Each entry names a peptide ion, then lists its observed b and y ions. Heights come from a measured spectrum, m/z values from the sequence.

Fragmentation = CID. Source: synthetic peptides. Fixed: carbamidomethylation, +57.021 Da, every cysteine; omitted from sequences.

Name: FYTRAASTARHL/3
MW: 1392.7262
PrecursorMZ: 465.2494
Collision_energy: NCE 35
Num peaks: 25
248.653 1 y4^2+
269.161 2 y2
284.648 8 b4^2+
299.177 5 y5^2+
311.139 9 b2
342.693 8 y6^2+
355.685 4 b6^2+
378.212 1 y7^2+
399.201 5 b7^2+
412.187 3 b3
413.730 2 y8^2+
425.262 6 y3
449.725 4 b8^2+
491.781 5 y9^2+
496.299 14 y4
542.305 100 y10^2+
563.294 10 b10^2+
568.288 1 b4
597.347 11 y5
623.836 70 y11^2+
631.823 50 b11^2+
639.325 2 b5
684.379 11 y6
710.362 7 b6
797.394 4 b7

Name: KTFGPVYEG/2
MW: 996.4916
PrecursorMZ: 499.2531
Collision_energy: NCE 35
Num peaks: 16
205.082 6 y2
230.150 4 b2
315.684 1 b6^2+
368.145 23 y3
377.218 8 b3
397.216 7 b7^2+
434.240 7 b4
461.737 100 b8^2+
467.214 4 y4
531.293 2 b5
564.266 6 y5
621.288 10 y6
630.361 46 b6
768.356 8 y7
793.424 37 b7
922.467 3 b8

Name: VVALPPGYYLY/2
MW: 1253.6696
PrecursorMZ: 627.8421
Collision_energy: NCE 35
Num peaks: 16
182.081 9 y1
199.144 8 b2
270.181 18 b3
295.165 10 y2
383.265 32 b4
458.229 6 y3
480.318 8 b5
577.371 2 b6
775.366 6 y6
797.456 7 b8
872.419 100 y7
960.519 12 b9
985.503 1 y8
1056.540 8 y9
1073.603 38 b10
1155.609 2 y10

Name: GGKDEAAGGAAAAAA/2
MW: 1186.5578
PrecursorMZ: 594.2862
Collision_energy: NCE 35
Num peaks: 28
232.129 4 y3
243.145 3 b3
303.166 3 y4
358.172 2 b4
374.203 4 y5
407.688 2 b10^2+
443.207 6 b11^2+
445.241 7 y6
478.725 30 b12^2+
487.215 10 b5
502.262 10 y7
514.244 100 b13^2+
537.265 3 y13^2+
549.762 87 b14^2+
558.252 21 b6
559.283 23 y8
565.775 5 y14^2+
629.289 31 b7
630.321 19 y9
686.310 9 b8
701.358 10 y10
743.332 6 b9
814.369 16 b10
830.400 1 y11
885.406 17 b11
945.427 2 y12
956.443 19 b12
1027.480 24 b13

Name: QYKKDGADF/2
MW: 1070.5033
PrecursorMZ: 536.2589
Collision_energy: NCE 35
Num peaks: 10
166.086 7 y1
281.113 17 y2
390.698 10 y7^2+
409.172 10 y4
453.719 100 b8^2+
472.230 7 y8^2+
524.199 7 y5
652.294 13 y6
780.389 20 y7
791.405 3 b7

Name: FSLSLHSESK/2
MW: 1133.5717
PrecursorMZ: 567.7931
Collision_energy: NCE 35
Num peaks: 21
234.145 41 y2
235.108 17 b2
294.143 2 y5^2+
348.192 2 b3
350.685 4 y6^2+
363.187 4 y3
394.201 8 y7^2+
435.224 8 b4
450.219 100 y4
451.224 34 b8^2+
494.740 56 b9^2+
548.308 5 b5
587.278 57 y5
685.367 25 b6
700.362 38 y6
772.399 6 b7
787.394 93 y7
900.479 49 y8
901.441 75 b8
987.511 11 y9
988.473 14 b9

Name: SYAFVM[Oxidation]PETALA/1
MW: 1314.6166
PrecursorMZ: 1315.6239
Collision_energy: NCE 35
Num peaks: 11
601.319 26 y6
715.312 9 b6
748.355 14 y7
847.423 3 y8
941.407 9 b8
994.491 10 y9
1042.455 13 b9
1065.529 7 y10
1113.492 81 b10
1226.576 100 b11
1228.592 2 y11

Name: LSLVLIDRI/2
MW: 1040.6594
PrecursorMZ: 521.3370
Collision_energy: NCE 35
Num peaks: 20
201.123 6 b2
258.661 1 y4^2+
288.203 11 y2
314.207 11 b3
315.203 2 y5^2+
364.737 2 y6^2+
403.230 35 y3
413.276 51 b4
421.279 11 y7^2+
455.790 78 b8^2+
464.795 9 y8^2+
516.314 44 y4
526.360 1 b5
629.398 100 y5
639.444 19 b6
728.466 31 y6
754.471 5 b7
841.551 20 y7
910.572 32 b8
928.583 5 y8

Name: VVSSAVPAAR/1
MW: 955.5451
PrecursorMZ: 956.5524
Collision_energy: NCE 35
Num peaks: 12
286.176 2 b3
317.193 4 y3
414.246 100 y4
444.245 45 b5
513.314 18 y5
543.314 15 b6
584.352 30 y6
640.366 1 b7
671.383 15 y7
758.416 12 y8
782.441 3 b9
857.484 6 y9

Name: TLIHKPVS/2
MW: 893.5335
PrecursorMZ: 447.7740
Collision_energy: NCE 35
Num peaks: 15
215.139 46 b2
215.637 3 y4^2+
284.166 12 y5^2+
302.171 7 y3
328.223 7 b3
340.708 100 y6^2+
345.719 2 b6^2+
395.253 67 b7^2+
397.250 14 y7^2+
430.266 42 y4
465.282 10 b4
567.325 57 y5
593.377 8 b5
680.409 46 y6
789.498 2 b7

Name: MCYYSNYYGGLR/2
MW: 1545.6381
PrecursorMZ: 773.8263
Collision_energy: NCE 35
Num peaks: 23
288.203 2 y2
292.078 25 b2
345.224 5 y3
364.690 1 y6^2+
402.246 29 y4
455.142 32 b3
565.309 49 y5
618.205 18 b4
628.291 5 y10^2+
705.237 5 b5
708.306 30 y11^2+
728.373 26 y6
819.280 5 b6
842.416 30 y7
929.448 85 y8
982.343 12 b7
1092.511 70 y9
1145.407 7 b8
1202.428 3 b9
1255.574 100 y10
1259.450 2 b10
1372.534 6 b11
1415.605 3 y11